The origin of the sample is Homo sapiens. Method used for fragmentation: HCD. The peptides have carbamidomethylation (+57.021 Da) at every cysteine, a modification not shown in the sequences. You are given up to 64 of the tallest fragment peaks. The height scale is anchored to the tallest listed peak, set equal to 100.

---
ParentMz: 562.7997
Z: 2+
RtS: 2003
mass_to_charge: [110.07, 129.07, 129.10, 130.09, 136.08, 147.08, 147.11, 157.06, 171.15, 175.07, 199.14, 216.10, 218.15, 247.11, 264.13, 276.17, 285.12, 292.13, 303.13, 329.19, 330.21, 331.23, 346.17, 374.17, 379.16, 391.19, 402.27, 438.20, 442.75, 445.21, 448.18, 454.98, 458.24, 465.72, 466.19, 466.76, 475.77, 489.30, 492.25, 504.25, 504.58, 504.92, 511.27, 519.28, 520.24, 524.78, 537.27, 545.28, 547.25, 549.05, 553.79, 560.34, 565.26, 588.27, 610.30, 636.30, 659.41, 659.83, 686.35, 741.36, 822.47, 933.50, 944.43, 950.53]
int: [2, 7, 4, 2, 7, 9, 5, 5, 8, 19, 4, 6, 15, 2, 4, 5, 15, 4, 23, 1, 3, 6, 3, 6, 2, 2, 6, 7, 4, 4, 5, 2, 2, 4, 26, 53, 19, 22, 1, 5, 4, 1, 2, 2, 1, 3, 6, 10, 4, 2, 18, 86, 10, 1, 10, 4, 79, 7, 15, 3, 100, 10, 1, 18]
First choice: SSQYVASAIAK
Certainty: 99%
Modifications: none
Formula: C49H81N13O17
Theoretical neutral mass: 1123.5873 Da
Intensity explained: 83%
Organism: Homo sapiens
Stretches of unproven order: none
Ions assigned: y1 147.11, y2 218.15, y3 331.23, y4 402.27, y5 489.30, y6 560.34, y7 659.41, y7^2+ 330.21, y8 822.47, y9 950.53, y9^2+ 475.77, y10^2+ 519.28, b2 175.07, b3 303.13, b4 466.19, b5 565.26, b6 636.30, y1-H2O 129.10, y1-NH3 130.09, y9-NH3 933.50, y9-H2O^2+ 466.76, b2-H2O 157.06, b3-H2O 285.12, b4-H2O 448.18, b5-H2O 547.25, a2 147.08, a4 438.20, parent-H2O^2+ 553.79, int. SQ 216.10, int. QY-CO 264.13, int. QY 292.13, int. SQY 379.16, int. QYV 391.19, imm Y 136.08